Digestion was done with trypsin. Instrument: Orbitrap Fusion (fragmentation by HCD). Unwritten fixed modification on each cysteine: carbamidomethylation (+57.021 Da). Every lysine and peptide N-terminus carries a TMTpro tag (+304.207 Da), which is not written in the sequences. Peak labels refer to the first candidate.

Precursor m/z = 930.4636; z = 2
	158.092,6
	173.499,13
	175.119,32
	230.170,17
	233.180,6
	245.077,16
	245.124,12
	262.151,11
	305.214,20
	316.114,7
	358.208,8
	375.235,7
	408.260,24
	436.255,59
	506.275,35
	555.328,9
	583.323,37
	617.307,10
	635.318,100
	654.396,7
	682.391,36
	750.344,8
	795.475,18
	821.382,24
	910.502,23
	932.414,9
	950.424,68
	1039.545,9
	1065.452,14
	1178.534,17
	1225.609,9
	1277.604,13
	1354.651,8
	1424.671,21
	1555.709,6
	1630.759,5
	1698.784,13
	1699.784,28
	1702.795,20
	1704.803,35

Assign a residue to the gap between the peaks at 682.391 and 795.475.
A gap of 113.084 fits leucine or isoleucine (L/I), residue mass 113.084.

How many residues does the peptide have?
13 residues.

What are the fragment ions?
175.119 → y1 +R
262.151 → y2 +S
375.235 → y3 +L
506.275 → y4 +M
635.318 → y5 +E
750.344 → y6 +D
821.382 → y7 +A
950.424 → y8 +E
1065.452 → y9 +D
1178.534 → y10 +L
1277.604 → y11 +V
1424.671 → y12 +F
436.255 → b1 +M
583.323 → b2 +F
682.391 → b3 +V
795.475 → b4 +L
910.502 → b5 +D
1039.545 → b6 +E
1225.609 → b8 +AD
1354.651 → b9 +E
158.092 → y1-NH3
245.124 → y2-NH3
358.208 → y3-NH3
617.307 → y5-H2O
932.414 → y8-H2O
408.260 → a1
555.328 → a2
654.396 → a3
245.077 → internal-DE
316.114 → internal-DEA
305.214 → whole tag

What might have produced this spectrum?
MFVLDEADEMLSR
Est. probability: 0.99

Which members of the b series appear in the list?
b1, b2, b3, b4, b5, b6, b8 and b9.

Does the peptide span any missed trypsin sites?
Zero missed sites.